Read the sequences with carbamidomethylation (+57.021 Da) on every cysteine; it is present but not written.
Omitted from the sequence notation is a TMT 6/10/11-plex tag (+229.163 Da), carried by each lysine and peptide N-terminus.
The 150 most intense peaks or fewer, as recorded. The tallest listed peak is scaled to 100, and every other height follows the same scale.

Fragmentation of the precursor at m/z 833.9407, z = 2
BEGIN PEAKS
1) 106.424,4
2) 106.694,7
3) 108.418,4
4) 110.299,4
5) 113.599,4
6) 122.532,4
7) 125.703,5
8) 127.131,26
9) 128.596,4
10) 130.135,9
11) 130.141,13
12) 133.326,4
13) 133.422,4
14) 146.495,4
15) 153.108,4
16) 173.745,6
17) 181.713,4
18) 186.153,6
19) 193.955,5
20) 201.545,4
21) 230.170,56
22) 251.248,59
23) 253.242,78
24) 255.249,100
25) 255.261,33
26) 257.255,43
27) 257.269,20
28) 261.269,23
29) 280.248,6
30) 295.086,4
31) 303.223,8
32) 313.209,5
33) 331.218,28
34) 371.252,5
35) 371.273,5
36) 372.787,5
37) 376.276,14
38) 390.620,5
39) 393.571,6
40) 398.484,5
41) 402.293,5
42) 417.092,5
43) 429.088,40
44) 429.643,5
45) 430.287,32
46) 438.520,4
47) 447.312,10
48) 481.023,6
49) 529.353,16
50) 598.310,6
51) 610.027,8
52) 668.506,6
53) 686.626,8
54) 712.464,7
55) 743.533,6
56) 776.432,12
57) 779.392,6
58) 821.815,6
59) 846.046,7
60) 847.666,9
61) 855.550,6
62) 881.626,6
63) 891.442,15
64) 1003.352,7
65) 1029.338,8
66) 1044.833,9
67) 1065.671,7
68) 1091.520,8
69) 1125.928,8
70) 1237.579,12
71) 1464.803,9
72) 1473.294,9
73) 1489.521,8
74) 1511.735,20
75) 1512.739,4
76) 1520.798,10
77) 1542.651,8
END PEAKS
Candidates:
- TVVCSDAEEAK, probability 0.99
Modified residues: only the fixed ones
Formula: C64[13C]8H121N15[15N]2O25S
Calculated monoisotopic mass: 1665.8649 Da
Share of listed intensity explained: 27%
Protein: Aspartate aminotransferase (A0A3Q2FD41)
Species: Cyprinodon variegatus
Precursor neutral mass: 1665.867 Da
Stretches of unproven order: C4-D6, A7-E8
Peak annotations: 127.131: reporter ion, 130.135: reporter ion, 130.141: reporter ion, 230.170: tag ion, 303.223: a1, 331.218: b1, 376.276: y1, 402.293: a2, 430.287: b2, 447.312: y2, 529.353: b3, 776.432: y5, 891.442: b6, 1091.520: b8, 1237.579: y9

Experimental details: The sample is from Cyprinodon variegatus. Sample details: run type: fraction series; material: liver; sex: male; TMT mix: 5 ethinyl estradiol 100 ng/L pools and 5 solvent control (DMSO) pools; time: 7 days exposure. The protein sample was treated with trypsin for digestion. The peptides were measured on LTQ Orbitrap Elite.